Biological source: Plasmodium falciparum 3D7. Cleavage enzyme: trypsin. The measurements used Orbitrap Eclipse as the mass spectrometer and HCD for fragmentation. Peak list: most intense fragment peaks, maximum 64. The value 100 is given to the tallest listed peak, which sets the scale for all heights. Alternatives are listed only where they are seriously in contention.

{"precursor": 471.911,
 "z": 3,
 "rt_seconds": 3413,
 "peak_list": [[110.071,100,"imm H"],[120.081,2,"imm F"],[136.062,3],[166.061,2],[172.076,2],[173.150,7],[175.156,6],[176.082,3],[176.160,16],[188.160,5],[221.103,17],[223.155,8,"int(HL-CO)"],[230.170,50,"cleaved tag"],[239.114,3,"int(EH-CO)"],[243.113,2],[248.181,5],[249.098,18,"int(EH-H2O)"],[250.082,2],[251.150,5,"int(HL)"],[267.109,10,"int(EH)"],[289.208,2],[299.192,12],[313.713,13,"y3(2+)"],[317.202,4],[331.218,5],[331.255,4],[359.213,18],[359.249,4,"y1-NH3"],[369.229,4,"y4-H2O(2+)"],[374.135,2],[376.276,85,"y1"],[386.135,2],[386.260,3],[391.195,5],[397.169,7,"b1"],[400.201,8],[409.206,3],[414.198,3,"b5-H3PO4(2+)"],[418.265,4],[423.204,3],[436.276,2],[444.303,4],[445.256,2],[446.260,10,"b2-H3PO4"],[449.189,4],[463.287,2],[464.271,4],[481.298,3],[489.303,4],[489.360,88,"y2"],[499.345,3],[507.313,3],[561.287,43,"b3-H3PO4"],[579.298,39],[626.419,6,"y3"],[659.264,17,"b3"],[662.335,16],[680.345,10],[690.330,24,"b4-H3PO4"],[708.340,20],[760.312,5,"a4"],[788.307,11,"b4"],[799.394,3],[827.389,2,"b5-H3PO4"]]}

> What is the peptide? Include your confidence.
(+229.16)-S(+79.97)FDEHLK(+229.16)
How sure: confident, 99%
Lower-ranked matches: n/a